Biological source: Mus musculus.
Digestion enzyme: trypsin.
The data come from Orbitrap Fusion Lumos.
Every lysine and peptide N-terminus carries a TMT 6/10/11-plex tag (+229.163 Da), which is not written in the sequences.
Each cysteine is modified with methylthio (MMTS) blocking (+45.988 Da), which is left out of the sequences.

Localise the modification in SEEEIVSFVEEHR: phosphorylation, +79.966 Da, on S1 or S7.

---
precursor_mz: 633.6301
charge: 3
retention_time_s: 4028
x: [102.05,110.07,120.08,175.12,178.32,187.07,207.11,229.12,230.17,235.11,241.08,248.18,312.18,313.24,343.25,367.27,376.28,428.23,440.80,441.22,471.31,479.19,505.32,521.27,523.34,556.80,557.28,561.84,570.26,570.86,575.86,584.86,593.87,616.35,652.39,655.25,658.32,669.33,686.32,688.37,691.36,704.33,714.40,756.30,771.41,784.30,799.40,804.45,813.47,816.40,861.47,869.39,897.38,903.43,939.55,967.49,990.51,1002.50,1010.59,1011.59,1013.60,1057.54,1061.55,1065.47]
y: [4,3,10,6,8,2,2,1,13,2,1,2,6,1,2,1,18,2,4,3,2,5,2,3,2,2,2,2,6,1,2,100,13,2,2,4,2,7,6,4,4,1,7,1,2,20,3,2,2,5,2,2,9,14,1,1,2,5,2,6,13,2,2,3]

With the modification at S1, the peptide reads S[+79.9663]EEEIVSFVEEHR. Judged by b4 at 784.30, b5 at 897.38 and y7 at 903.43, the fit is to S1 and not to S7.

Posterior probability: 99%
Peak labels:
* 175.12 = y1
* 312.18 = y2
* 441.22 = y3
* 570.26 = y4
* 669.33 = y5
* 816.40 = y6
* 903.43 = y7
* 1002.50 = y8
* 655.25 = b3
* 784.30 = b4
* 897.38 = b5
* 428.23 = b2-H3PO4
* 557.28 = b3-H3PO4
* 686.32 = b4-H3PO4
* 799.40 = b5-H3PO4
* 1065.47 = b7-H2O
* 756.30 = a4
* 869.39 = a5
* 102.05 = Imm-E
* 110.07 = Imm-H
* 120.08 = Imm-F
* 230.17 = tag ion